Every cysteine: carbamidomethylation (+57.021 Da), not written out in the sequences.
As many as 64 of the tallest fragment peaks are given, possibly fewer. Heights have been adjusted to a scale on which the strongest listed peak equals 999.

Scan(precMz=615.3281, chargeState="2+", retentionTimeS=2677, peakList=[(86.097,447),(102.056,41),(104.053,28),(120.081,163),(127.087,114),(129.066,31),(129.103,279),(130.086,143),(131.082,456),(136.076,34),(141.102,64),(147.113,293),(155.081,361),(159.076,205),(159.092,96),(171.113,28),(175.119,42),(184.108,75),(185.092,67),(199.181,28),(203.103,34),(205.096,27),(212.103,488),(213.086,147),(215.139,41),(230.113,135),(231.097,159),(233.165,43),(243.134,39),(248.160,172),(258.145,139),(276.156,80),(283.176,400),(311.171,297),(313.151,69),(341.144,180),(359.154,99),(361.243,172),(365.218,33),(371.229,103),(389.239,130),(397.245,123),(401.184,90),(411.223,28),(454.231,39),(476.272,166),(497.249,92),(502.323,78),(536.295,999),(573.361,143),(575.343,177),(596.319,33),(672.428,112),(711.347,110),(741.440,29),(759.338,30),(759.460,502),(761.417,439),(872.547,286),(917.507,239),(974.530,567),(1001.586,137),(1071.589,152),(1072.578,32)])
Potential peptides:
1) SAPGGVWVDLTK | 0.99
Modified residues: none
Formula: C56H88N14O17
Bonds covered: 9 of 11
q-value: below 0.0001
Species: Caulobacter vibrioides
Order not shown by the fragments: S1-A2, G5-V6
Identified fragments:
mz,ion
147.113,y1
248.160,y2
361.243,y3
476.272,y4
575.343,y5
761.417,y6
917.507,y8
974.530,y9
1071.589,y10
536.295,y10++
159.076,b2
313.151,b4
129.103,y1-H2O
130.086,y1-NH3
131.082,a2
127.087,int. PG-CO
155.081,int. PG
212.103,int. PGG
215.139,int. LT
311.171,int. PGGV
401.184,int. WVD
497.249,int. PGGVW
596.319,int. PGGVWV
86.097,immonium L/I
159.092,immonium W

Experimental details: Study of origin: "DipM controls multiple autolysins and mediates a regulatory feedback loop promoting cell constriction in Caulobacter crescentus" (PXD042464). The origin of the sample is Caulobacter vibrioides. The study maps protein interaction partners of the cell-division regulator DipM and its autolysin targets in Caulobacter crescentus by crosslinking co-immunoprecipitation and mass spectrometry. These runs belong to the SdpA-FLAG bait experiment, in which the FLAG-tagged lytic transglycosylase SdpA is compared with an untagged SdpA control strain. Experimental condition: strain: NA1000 derivative; material: cells; extract: anti-FLAG co-immunoprecipitation after formaldehyde crosslinking. Proteins were subjected to digestion with trypsin. The fragmentation method was HCD, and the measurements were made on Q Exactive Plus.